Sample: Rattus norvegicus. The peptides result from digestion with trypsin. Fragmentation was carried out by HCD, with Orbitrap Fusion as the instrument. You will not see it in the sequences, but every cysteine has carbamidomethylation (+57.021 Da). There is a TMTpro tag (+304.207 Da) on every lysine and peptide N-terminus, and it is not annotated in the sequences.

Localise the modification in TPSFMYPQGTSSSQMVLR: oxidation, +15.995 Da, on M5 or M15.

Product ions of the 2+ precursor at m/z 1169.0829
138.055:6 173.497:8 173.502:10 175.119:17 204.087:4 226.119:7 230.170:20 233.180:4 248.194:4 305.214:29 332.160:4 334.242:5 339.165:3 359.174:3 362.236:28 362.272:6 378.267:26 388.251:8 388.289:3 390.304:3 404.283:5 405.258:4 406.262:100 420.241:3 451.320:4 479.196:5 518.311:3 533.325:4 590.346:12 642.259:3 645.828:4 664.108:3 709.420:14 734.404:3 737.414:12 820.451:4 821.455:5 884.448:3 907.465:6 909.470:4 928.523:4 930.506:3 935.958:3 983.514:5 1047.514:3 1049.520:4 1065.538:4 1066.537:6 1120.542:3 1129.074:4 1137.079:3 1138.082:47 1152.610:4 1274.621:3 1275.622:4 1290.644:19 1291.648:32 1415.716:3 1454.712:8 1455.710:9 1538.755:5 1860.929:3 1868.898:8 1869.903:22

Modification at M5 explains y12 2+ at 645.828, y8 at 907.465 and y12 at 1290.644; modification at M15 does not. M5 bears the modification, and the peptide is TPSFM(+15.99)YPQGTSSSQMVLR.

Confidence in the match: 99%
Marked peaks:
m/z 175.119: y1
m/z 518.311: y4
m/z 907.465: y8
m/z 1065.538: y10
m/z 1290.644: y12
m/z 645.828: y12 2+
m/z 406.262: b1
m/z 590.346: b3
m/z 737.414: b4
m/z 884.448: b5
m/z 1047.514: b6
m/z 820.451: b5-CH4SO
m/z 983.514: b6-CH4SO
m/z 378.267: a1
m/z 709.420: a4
m/z 1137.079: parent-CH4SO 2+
m/z 332.160: int(PSF)
m/z 359.174: int(QMV)
m/z 479.196: int(PSFM(+15.99))
m/z 642.259: int(PSFM(+15.99)Y)
m/z 305.214: tag ion